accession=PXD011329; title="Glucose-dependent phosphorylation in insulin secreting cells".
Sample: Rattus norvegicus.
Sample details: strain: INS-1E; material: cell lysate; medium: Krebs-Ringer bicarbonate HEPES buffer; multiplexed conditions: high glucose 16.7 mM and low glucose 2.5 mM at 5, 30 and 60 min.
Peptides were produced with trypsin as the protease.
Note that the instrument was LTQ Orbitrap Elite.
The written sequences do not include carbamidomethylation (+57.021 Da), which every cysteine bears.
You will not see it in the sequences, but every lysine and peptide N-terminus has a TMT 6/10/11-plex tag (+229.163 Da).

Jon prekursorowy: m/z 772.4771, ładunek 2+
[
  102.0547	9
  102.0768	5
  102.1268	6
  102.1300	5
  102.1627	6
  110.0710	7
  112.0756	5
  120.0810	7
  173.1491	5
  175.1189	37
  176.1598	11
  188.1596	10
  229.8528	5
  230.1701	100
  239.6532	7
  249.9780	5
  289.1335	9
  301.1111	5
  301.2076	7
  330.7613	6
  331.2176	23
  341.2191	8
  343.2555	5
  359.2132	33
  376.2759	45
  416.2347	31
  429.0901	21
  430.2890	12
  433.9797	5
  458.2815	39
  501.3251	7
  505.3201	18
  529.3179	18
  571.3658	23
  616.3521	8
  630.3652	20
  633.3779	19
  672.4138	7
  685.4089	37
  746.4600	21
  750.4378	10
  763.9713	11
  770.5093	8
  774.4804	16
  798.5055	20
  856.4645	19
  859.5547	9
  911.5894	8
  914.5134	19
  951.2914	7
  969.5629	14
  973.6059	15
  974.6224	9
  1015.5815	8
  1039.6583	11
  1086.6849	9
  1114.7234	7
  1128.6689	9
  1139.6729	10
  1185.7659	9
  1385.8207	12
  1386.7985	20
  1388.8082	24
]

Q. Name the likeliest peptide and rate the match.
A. EVLNLLQEK
Reliability: 99%
Other contenders: none

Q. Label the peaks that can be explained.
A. {"imm(E)": 102.05, "cleaved tag": 230.17, "a1": 331.22, "int LNL": 341.22, "b1": 359.21, "y1": 376.28, "a2": 430.29, "b2": 458.28, "y2": 505.32, "b3": 571.37, "y3-NH3": 616.35, "y3": 633.38, "b4": 685.41, "y4": 746.46, "precursor-NH3++": 763.97, "y5": 859.55, "b6": 911.59, "y7": 1086.68}

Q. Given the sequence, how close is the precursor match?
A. The mass error is +0.6 ppm, as the calculated m/z is 772.4766.

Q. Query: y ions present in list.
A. y1, y2, y3, y4, y5 and y7.